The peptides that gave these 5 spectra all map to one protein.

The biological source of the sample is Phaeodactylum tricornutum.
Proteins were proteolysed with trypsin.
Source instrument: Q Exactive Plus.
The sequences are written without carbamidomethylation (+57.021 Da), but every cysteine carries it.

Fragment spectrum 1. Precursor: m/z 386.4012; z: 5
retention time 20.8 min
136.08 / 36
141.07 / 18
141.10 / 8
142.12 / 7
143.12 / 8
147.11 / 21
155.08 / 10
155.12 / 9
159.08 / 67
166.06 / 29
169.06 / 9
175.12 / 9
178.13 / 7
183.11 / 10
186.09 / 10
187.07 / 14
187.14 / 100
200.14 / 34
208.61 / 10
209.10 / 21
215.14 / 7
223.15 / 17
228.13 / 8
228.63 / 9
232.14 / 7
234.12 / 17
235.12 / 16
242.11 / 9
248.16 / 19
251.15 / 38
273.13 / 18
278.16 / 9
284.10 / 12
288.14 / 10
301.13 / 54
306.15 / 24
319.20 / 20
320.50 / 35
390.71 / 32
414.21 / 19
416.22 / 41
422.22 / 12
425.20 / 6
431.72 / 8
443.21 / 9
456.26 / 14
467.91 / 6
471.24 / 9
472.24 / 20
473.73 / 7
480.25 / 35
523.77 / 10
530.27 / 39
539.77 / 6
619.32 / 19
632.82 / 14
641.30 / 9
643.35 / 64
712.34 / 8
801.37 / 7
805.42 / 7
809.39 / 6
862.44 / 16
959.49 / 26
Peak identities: 147.11 y1 +K; 248.16 y2 +T; 319.20 y3 +A; 456.26 y4 +H; 228.63 y4²⁺; 619.32 y5 +Y; 805.42 y7 +SV; 862.44 y8 +G; 431.72 y8²⁺; 959.49 y9 +P; 480.25 y9²⁺; 320.50 y9³⁺; 632.82 y12²⁺ +PAH; 422.22 y12³⁺; 467.91 y13³⁺ +H; 187.07 b2 +DA; 471.24 y9-H2O²⁺; 539.77 y10-H2O²⁺; 169.06 b2-H2O; 159.08 a2; 242.11 PGS internal; 306.15 HPA internal; 443.21 HPAH internal; 641.30 PGSVYH internal; 136.08 imm. Y
Interpretation: DANILHPAHPGSVYHATK (high, 99%)

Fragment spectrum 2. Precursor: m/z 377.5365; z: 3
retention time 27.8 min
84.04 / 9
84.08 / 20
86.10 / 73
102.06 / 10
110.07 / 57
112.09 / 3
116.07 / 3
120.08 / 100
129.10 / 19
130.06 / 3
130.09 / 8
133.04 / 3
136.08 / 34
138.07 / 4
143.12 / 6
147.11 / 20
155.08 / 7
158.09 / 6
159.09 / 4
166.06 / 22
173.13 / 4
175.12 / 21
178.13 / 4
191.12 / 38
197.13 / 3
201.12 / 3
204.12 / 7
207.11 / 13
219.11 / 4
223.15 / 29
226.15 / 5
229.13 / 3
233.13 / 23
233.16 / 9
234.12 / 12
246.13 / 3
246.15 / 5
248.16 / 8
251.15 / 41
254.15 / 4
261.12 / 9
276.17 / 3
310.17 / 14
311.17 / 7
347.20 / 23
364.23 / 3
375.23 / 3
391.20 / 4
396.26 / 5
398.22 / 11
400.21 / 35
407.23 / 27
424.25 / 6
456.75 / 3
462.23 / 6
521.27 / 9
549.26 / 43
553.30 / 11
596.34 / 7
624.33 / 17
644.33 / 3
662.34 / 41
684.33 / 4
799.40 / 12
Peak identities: 175.12 y1 +R; 246.15 y2 +A; 347.20 y3 +T; 462.23 y4 +D; 549.26 y5 +S; 662.34 y6 +I; 799.40 y7 +H; 400.21 y7²⁺; 456.75 y8²⁺ +I; 219.11 b2 +AF; 158.09 y1-NH3; 229.13 y2-NH3; 644.33 y6-H2O; 391.20 y7-H2O²⁺; 521.27 y9-H2O²⁺; 191.12 a2; 173.13 IS-CO internal; 201.12 IS internal; 223.15 IH-CO internal; 251.15 IH internal; 364.23 IHI internal; 398.22 FIH internal; 86.10 imm. L/I; 110.07 imm. H; 112.09 imm. R-NH3; 120.08 imm. F
Interpretation: AFIHISDTAR (high, 99%)

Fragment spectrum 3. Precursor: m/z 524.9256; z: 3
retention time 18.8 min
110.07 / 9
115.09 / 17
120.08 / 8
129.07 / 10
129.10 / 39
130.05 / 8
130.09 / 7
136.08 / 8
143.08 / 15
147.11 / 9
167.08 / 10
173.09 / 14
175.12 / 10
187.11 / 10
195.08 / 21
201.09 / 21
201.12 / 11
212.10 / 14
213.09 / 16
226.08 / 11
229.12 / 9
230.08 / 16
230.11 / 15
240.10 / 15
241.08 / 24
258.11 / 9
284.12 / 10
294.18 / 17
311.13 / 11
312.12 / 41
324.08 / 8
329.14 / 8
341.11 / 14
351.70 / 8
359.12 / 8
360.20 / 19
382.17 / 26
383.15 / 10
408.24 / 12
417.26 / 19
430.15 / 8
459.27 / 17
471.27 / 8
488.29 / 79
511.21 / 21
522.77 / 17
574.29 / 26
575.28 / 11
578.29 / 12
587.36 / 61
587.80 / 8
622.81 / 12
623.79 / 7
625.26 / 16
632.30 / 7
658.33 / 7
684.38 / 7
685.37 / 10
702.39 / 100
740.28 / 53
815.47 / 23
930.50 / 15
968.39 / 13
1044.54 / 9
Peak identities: 147.11 y1 +K; 417.26 y3 +NR; 488.29 y4 +A; 587.36 y5 +V; 294.18 y5²⁺; 702.39 y6 +D; 351.70 y6²⁺; 815.47 y7 +L; 408.24 y7²⁺; 930.50 y8 +D; 1044.54 y9 +N; 522.77 y9²⁺; 622.81 y11²⁺ +AE; 658.33 y12²⁺ +A; 258.11 b2 +QE; 329.14 b3 +A; 129.10 y1-H2O; 130.09 y1-NH3; 471.27 y4-NH3; 684.38 y6-H2O; 685.37 y6-NH3; 578.29 y10-H2O²⁺; 240.10 b2-H2O; 241.08 b2-NH3; 311.13 b3-H2O; 312.12 b3-NH3; 382.17 b4-H2O; 383.15 b4-NH3; 511.21 b5-H2O; 625.26 b6-H2O; 740.28 b7-H2O; 968.39 b9-H2O; 230.11 a2; 115.09 AA-CO internal; 143.08 AA internal; 173.09 EA-CO internal; 201.09 EA internal; 201.12 DL-CO internal; 229.12 DL internal; 230.08 ND internal; 341.11 END-H2O internal; 359.12 END internal; 430.15 AEND internal
Interpretation: QEAAENDLDVANRK (high, 99%)

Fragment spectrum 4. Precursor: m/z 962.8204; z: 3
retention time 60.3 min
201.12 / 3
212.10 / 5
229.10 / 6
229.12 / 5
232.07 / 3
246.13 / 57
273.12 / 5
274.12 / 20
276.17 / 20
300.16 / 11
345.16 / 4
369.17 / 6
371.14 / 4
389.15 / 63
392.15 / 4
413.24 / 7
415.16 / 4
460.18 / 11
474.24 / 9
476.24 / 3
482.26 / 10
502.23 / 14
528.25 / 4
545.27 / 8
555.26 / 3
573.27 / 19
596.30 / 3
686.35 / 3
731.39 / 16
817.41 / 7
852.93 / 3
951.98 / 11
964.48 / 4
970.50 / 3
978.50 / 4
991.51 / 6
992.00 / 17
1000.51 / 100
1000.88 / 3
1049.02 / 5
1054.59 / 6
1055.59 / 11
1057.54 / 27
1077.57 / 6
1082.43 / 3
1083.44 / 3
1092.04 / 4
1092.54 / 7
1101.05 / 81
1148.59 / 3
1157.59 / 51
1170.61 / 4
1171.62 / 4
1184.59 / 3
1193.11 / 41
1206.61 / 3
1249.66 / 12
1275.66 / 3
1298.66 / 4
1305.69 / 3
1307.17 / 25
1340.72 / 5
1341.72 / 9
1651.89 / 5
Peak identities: 276.17 y2 +TR; 476.24 y4 +AE; 817.41 y7 +NQV; 964.48 y8 +F; 1077.57 y9 +I; 1206.61 y10 +E; 1305.69 y11 +V; 731.39 y12²⁺ +R; 852.93 y15²⁺ +AGD; 951.98 y17²⁺ +PT; 1000.51 y18²⁺ +P; 1057.54 y19²⁺ +N; 1101.05 y20²⁺ +S; 1157.59 y21²⁺ +I; 1193.11 y22²⁺ +A; 1249.66 y23²⁺ +L; 1307.17 y24²⁺ +D; 274.12 b2 +CI; 389.15 b3 +D; 502.23 b4 +L; 573.27 b5 +A; 686.35 b6 +I; 1092.54 b20²⁺; 474.24 y8-NH3²⁺; 991.51 y18-H2O²⁺; 992.00 y18-NH3²⁺; 1049.02 y19-NH3²⁺; 1092.04 y20-H2O²⁺; 1148.59 y21-H2O²⁺; 1184.59 y22-NH3²⁺; 1298.66 y24-NH3²⁺; 371.14 b3-H2O; 555.26 b5-H2O; 246.13 a2; 545.27 a5; 201.12 IS internal; 212.10 NP internal; 229.12 ID internal; 300.16 DLA internal; 413.24 IDLA internal
Interpretation: CIDLAISNPPTAGDRVEIFNQVAETR (high, 99%)

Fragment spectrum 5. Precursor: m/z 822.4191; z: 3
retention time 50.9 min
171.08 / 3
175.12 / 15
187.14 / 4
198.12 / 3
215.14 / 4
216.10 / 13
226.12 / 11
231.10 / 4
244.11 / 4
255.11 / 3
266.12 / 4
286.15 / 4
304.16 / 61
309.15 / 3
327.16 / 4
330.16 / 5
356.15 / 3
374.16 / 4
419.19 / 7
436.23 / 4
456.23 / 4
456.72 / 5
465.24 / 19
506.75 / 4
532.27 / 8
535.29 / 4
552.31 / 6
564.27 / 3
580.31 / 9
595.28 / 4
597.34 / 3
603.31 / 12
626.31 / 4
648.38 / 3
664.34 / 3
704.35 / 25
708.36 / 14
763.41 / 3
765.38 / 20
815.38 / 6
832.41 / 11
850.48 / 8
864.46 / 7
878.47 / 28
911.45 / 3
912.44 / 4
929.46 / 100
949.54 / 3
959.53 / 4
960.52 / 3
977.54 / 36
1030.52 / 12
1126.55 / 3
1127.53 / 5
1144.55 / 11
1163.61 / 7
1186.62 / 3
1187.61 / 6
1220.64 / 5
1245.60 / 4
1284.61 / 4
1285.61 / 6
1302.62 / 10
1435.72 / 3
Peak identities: 175.12 y1 +R; 304.16 y2 +E; 419.19 y3 +D; 532.27 y4 +L; 603.31 y5 +A; 704.35 y6 +T; 832.41 y7 +Q; 929.46 y8 +P; 465.24 y8²⁺; 1030.52 y9 +T; 1144.55 y10 +N; 1245.60 y11 +T; 1302.62 y12 +G; 215.14 b2 +IT; 330.16 b3 +D; 580.31 b5 +LH; 708.36 b6 +Q; 765.38 b7 +G; 878.47 b8 +I; 977.54 b9 +V; 1163.61 b10 +W; 1220.64 b11 +G; 1435.72 b13 +TN; 286.15 y2-H2O; 815.38 y7-NH3; 911.45 y8-H2O; 912.44 y8-NH3; 456.23 y8-H2O²⁺; 456.72 y8-NH3²⁺; 506.75 y9-H2O²⁺; 1126.55 y10-H2O; 1127.53 y10-NH3; 564.27 y10-NH3²⁺; 1284.61 y12-H2O; 1285.61 y12-NH3; 959.53 b9-H2O; 960.52 b9-NH3; 187.14 a2; 552.31 a5; 850.48 a8; 949.54 a9; 198.12 PQ-CO internal; 216.10 TN internal; 226.12 PQ internal; 244.11 WG internal; 266.12 HQ internal; 309.15 TPQ-H2O internal; 327.16 TPQ internal; 374.16 GTNT internal; 436.23 LHQG internal; 626.31 PQTALD internal
Interpretation: ITDLHQGIVWGTNTPQTALDER (high, 99%)

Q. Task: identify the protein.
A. NAD-dependent epimerase/dehydratase domain-containing protein (PTTT1_LOCUS6303, A0A8J9S0J9).

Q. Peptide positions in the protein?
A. DANILHPAHPGSVYHATK (118-135), ITDLHQGIVWGTNTPQTALDER (153-174), AFIHISDTAR (213-222), CIDLAISNPPTAGDRVEIFNQVAETR (223-248), QEAAENDLDVANRK (273-286).

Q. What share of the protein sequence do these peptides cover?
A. 25% of the protein: 90 of 355 residues.